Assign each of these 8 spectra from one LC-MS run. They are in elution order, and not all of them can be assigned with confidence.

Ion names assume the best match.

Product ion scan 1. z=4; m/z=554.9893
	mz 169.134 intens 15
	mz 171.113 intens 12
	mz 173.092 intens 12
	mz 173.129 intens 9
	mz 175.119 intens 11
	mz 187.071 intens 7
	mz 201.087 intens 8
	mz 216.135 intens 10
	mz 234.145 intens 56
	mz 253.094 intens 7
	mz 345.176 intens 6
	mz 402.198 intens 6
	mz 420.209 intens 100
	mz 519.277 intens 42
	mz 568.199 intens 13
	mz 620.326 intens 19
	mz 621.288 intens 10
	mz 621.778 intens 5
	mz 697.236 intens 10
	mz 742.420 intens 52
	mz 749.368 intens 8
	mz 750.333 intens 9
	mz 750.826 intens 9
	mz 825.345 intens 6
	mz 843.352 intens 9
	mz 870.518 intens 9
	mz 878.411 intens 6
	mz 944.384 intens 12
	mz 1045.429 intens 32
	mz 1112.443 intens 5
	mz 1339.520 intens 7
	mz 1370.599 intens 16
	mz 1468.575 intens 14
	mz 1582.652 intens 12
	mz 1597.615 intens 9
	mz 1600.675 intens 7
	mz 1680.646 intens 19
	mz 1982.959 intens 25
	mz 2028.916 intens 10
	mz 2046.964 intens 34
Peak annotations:
173.092	a2
187.071	int(GE)
201.087	b2
216.135	y2-H2O
234.145	y2
253.094	int(DH)
345.176	y3-H2O
402.198	y4-H2O
420.209	y4
519.277	y5
568.199	b5
620.326	y6
697.236	b6
749.368	y7
878.411	y8
944.384	b8-H2O
1045.429	b9-H3PO4
1339.520	b11
1370.599	b12-H3PO4
1468.575	b12
1597.615	b13
1600.675	b14-H3PO4
1680.646	b14-H2O
Hits:
- AEDHDEKHT[Phospho]PVEETVGESK (80%)

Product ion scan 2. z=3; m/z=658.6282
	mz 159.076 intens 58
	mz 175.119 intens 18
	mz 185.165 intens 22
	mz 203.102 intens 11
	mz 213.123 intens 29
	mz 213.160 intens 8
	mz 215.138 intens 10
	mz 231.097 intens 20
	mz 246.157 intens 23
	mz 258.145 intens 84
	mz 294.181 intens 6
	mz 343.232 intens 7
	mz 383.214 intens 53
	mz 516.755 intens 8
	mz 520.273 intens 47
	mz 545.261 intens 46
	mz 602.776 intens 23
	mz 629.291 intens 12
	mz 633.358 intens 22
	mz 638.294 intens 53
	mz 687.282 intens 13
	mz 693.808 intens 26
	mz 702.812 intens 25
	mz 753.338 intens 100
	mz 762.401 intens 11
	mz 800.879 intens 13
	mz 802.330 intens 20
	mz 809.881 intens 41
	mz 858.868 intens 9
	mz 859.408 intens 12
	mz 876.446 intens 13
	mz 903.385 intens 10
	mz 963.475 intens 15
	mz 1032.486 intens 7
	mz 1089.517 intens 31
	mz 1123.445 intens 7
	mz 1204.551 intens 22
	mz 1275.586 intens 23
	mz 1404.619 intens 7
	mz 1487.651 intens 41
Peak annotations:
159.076	b2
175.119	y1
185.165	int(VI-CO)
203.102	int(TE-CO)
213.160	int(VI)
215.138	int(IT)
231.097	int(TE)
246.157	y2
258.145	b3
383.214	y3
516.755	y9-H3PO4 2+
520.273	y4
545.261	y10-H3PO4 2+
602.776	y11-H3PO4 2+
633.358	y5
638.294	y12-H3PO4 2+
687.282	y12 2+
702.812	y13-H3PO4 2+
753.338	y14-H3PO4 2+
762.401	y6
802.330	y14 2+
809.881	y15-H3PO4 2+
858.868	y15 2+
859.408	y7-NH3
876.446	y7
963.475	y8
1089.517	y10-H3PO4
1204.551	y11-H3PO4
1275.586	y12-H3PO4
1404.619	y13-H3PO4
Hits:
- SAVITEADGS[Phospho]SNELHHAR (90%)
- SAVITEADGSS[Phospho]NELHHAR (5%)

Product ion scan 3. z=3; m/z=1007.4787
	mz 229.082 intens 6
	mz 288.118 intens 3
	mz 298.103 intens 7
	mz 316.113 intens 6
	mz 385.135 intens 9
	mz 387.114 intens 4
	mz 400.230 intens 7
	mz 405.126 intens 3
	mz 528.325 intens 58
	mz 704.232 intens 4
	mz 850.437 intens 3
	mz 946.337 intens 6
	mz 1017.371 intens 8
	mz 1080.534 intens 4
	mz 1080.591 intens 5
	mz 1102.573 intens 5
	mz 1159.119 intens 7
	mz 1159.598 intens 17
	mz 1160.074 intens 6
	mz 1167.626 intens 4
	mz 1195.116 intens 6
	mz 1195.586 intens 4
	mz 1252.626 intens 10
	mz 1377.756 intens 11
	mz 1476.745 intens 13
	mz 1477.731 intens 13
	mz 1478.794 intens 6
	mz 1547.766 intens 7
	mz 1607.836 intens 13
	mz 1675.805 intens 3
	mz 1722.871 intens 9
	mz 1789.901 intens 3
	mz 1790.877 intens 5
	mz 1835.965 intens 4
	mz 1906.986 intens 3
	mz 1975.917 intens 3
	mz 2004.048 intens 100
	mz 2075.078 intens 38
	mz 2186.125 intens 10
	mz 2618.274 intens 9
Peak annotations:
405.126	int(DSSD)
528.325	y4
946.337	b9
1017.371	b10
1080.591	y9
1159.119	y21 2+
1167.626	y10
1377.756	y12
1478.794	y13
1607.836	y14
1722.871	y15
1835.965	y16
1906.986	y17
2004.048	y18
2075.078	y19
2186.125	y20-NH3
Hits:
- [Carbamyl]-ADSSDNANQAPAIDETPISPSRPDPQRK (35%)

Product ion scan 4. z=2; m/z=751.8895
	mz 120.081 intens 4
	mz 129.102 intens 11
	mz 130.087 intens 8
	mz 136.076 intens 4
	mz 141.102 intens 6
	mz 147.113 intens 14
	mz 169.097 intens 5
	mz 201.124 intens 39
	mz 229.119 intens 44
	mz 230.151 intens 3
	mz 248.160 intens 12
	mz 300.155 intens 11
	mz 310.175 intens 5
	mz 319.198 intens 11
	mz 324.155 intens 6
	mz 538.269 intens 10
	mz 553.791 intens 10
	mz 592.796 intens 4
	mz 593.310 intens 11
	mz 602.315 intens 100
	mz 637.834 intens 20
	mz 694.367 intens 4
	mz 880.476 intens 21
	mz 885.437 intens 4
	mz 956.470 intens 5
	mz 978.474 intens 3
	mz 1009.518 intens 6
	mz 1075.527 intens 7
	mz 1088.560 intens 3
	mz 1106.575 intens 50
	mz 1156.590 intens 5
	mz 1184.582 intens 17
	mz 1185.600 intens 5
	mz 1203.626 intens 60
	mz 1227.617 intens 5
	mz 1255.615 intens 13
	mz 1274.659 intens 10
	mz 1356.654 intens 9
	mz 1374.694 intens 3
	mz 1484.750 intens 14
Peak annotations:
129.102	y1-H2O
130.087	y1-NH3
141.102	int(AP-CO)
147.113	y1
169.097	int(AP)
201.124	a2
229.119	b2
230.151	y2-H2O
248.160	y2
300.155	b3
319.198	y3
553.791	y10 2+
593.310	y11-H2O 2+
602.315	y11 2+
637.834	y12 2+
1009.518	y9
1088.560	y10-H2O
1106.575	y10
1156.590	a11
1184.582	b11
1203.626	y11
1227.617	a12
1255.615	b12
1274.659	y12
1356.654	b13
Hits:
- DIAPPEPLSLEATK and a sodium ion in place of a proton (+21.982 Da), position not fixed by the fragments (90%)

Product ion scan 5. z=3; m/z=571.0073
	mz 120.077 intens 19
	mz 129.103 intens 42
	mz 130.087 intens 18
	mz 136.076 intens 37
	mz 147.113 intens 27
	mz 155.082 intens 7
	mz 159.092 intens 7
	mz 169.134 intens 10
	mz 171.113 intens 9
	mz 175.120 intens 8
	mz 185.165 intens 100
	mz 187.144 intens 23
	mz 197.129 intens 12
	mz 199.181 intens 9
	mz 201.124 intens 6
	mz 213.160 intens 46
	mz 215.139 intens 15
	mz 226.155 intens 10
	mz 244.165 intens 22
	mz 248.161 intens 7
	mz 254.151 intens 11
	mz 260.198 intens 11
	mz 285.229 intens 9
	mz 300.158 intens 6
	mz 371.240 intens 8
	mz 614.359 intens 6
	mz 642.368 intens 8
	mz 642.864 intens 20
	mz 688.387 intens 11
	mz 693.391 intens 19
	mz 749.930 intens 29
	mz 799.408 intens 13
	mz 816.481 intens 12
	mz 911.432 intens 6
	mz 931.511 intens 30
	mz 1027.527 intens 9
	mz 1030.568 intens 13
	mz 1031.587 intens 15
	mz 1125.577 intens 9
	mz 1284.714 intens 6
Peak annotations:
129.103	y1-H2O
130.087	y1-NH3
147.113	y1
155.082	int(GP)
169.134	int(PV-CO)
185.165	a2
187.144	y3 2+
197.129	int(PV)
213.160	b2
215.139	int(LT)
254.151	int(GPV)
260.198	y2
642.368	y12 2+
642.864	y12 2+ iso1
688.387	y6
816.481	y7
931.511	y8
1030.568	y9
Hits:
- LVLTGPVVDKAEDILK via the M+1 peak (99%)

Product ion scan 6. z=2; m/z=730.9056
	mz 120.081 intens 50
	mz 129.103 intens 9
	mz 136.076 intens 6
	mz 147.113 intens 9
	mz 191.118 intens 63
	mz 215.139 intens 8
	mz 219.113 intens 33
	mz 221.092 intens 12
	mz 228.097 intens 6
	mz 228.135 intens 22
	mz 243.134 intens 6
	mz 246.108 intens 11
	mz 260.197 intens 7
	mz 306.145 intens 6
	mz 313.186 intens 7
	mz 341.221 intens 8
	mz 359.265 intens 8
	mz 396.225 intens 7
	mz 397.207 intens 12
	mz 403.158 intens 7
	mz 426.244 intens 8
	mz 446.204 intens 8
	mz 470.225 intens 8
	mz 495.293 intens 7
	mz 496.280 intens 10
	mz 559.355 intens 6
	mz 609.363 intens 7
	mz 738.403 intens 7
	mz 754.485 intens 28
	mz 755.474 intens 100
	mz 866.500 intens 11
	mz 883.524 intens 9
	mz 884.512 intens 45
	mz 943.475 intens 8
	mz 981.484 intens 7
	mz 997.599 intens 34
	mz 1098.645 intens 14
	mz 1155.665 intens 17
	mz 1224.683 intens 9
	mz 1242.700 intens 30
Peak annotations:
120.081	imm(F)
129.103	y1-H2O
147.113	y1
191.118	a2
215.139	int(TL)
219.113	b2
228.097	int(SGT-H2O)
243.134	int(LE)
246.108	int(SGT)
260.197	y2
306.145	b3
359.265	y3
397.207	int(EPVA)
446.204	b5-H2O
496.280	int(PVAQ[Deamidated]V)
559.355	y5
609.363	int(PVAQ[Deamidated]VL)
755.474	y7
866.500	y8-H2O
884.512	y8
997.599	y9
1098.645	y10
1155.665	y11
1224.683	y12-H2O
1242.700	y12
Hits:
- AFSGTLEPVAQ[Deamidated]VLK (95%)

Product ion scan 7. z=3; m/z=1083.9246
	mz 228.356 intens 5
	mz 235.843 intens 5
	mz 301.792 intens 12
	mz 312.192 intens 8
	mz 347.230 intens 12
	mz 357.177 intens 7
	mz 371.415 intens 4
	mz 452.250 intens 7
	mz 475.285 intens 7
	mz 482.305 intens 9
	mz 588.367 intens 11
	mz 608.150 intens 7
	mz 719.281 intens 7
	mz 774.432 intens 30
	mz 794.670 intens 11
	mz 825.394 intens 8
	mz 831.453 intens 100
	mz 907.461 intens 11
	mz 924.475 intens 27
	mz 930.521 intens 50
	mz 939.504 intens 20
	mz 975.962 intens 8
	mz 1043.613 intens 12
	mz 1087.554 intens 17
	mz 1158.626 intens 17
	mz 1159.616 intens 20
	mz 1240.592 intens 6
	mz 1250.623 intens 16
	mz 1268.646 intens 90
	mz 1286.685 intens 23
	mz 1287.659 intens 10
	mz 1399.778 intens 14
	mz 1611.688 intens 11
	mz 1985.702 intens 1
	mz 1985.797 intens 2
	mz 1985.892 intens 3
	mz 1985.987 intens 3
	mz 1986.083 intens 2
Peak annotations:
312.192	int(PLT)
347.230	y3
357.177	int(LQD)
475.285	y4
588.367	y5
774.432	y7
825.394	b8
831.453	y8
907.461	b9-NH3
924.475	b9
930.521	y9
1043.613	y10
1158.626	y11
1250.623	b13-H2O
1268.646	b13
1286.685	y12
1399.778	y13
Hits:
- KDNTN[Ammonia-loss]GLVVSGTVPLTSALLQDIVGGELQSLK (20%)
- KDN[Ammonia-loss]TNGLVVSGTVPLTSALLQDIVGGELQSLK (20%)

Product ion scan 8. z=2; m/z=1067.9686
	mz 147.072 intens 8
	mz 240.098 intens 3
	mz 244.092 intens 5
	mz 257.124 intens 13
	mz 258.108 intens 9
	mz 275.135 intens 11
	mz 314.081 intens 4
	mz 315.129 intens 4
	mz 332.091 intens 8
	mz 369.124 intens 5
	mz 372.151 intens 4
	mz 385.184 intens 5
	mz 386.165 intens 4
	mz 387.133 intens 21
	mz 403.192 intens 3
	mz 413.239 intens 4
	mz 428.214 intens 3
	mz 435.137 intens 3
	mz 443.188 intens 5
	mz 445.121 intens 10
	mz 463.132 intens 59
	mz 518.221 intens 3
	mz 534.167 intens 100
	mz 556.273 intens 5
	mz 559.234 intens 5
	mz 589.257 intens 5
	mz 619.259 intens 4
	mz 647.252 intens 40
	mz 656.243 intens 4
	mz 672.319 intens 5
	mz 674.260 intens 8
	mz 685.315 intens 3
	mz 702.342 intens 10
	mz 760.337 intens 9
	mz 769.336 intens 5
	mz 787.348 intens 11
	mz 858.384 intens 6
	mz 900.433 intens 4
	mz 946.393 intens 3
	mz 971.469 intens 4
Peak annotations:
244.092	int(DQ)
257.124	y2-H2O
258.108	y2-NH3
275.135	y2
314.081	b3-H2O
315.129	int(ADQ)
332.091	b3
372.151	int(DQQ)
385.184	y3-H2O
386.165	y3-NH3
403.192	y3
413.239	int(AILD)
428.214	int(LADQ)
435.137	a4
443.188	int(ADQQ)
445.121	b4-H2O
463.132	b4
518.221	y4
534.167	b5
589.257	y5
619.259	a6
647.252	b6
685.315	y6-NH3
702.342	y6
760.337	b7
946.393	b9
Hits:
- C[Pyro-carbamidomethyl]STMAILDAGDSDILADQQQ (70%)

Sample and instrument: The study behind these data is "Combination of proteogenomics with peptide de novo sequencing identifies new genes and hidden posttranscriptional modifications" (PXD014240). Sample from Sordaria macrospora. Sample details: strain: R19027 (wild type); genotype: wild type; genome: PRJNA391581; material: mycelium; time: 7 days; medium: BMM liquid medium; method: trypsin digestion, pH 8. Proteins were proteolysed with trypsin.